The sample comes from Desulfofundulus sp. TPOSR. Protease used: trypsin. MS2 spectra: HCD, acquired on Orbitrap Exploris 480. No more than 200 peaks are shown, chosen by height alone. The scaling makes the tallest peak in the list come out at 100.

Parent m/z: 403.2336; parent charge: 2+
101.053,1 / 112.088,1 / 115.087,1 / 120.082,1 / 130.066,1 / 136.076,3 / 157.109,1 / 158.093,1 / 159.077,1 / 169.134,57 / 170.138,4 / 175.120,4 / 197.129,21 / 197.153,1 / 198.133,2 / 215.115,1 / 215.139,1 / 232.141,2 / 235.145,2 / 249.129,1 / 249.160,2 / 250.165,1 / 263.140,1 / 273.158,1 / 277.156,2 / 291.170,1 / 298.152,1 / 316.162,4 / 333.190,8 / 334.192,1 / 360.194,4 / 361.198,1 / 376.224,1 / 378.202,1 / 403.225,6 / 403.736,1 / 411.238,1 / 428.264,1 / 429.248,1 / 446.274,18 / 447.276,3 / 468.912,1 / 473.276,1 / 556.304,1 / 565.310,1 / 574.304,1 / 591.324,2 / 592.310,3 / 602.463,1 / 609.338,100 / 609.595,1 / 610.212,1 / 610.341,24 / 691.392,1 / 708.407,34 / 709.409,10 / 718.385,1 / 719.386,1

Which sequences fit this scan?
* PVYLTGR - 99%

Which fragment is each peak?
mz,ion
112.09,imm R-NH3
136.08,imm Y
157.11,y1-H2O
158.09,y1-NH3
159.08,internal TG
169.13,a2
170.14,a2+i
175.12,y1
197.13,b2
198.13,b2+i
215.12,y2-NH3
215.14,internal LT
232.14,y2
235.15,internal VY-CO
249.16,internal YL-CO
250.17,internal YL-CO+i
263.14,internal VY
277.16,internal YL
316.16,y3-NH3
333.19,y3
334.19,y3+i
360.19,b3
361.20,b3+i
376.22,internal VYL
378.20,internal YLT
428.26,y4-H2O
429.25,y4-NH3
446.27,y4
447.28,y4+i
473.28,b4
591.32,y5-H2O
592.31,y5-NH3
609.34,y5
610.34,y5+i
708.41,y6
709.41,y6+i

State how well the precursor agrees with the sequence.
We calculate m/z 403.2320, so the error is +4.0 ppm.

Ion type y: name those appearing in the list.
y1, y2, y3, y4, y5 and y6.

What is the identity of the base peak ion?
The ion y5 accounts for m/z 609.338: the last 5 residues (YLTGR), charge 1+.

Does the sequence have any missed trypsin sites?
None were missed.